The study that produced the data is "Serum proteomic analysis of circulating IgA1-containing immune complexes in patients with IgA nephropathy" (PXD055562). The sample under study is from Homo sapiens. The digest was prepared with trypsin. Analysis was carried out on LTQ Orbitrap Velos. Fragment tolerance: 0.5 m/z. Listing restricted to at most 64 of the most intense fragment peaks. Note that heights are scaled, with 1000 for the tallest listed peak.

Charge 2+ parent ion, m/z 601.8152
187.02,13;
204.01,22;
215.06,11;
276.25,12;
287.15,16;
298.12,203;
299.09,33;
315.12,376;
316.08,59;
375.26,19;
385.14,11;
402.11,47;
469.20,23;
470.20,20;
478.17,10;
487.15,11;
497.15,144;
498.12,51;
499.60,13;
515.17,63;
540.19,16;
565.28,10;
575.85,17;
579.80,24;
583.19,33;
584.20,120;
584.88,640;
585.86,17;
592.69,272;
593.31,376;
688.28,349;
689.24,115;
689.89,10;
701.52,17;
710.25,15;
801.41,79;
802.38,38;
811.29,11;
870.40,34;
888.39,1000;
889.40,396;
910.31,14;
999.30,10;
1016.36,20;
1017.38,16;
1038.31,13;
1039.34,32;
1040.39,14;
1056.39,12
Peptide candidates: {"WQSIPLCVEK": "almost certain"}
Modified residues: none
Monoisotopic mass: 1201.6165 Da
Precursor mass error: -0.6 ppm
Explained intensity: 67%
Organism: Homo sapiens
Observed mass: 1201.616 Da
Order not fixed by the main ion series: W1-Q2, P5-L6, C7-K10
Annotated peaks:
y8 888.39
y8 isotope 889.40
b2 315.12
y6 688.28
p-18^2+ 592.69
b2-17 298.12
b4-18 497.15
a5 584.20
y6 isotope 689.24
y7 801.41
b4 515.17
b3 402.11
y7 isotope 802.38
y8-18 870.40
b9-17 1039.34
b9-17 isotope 1040.39
y4 478.17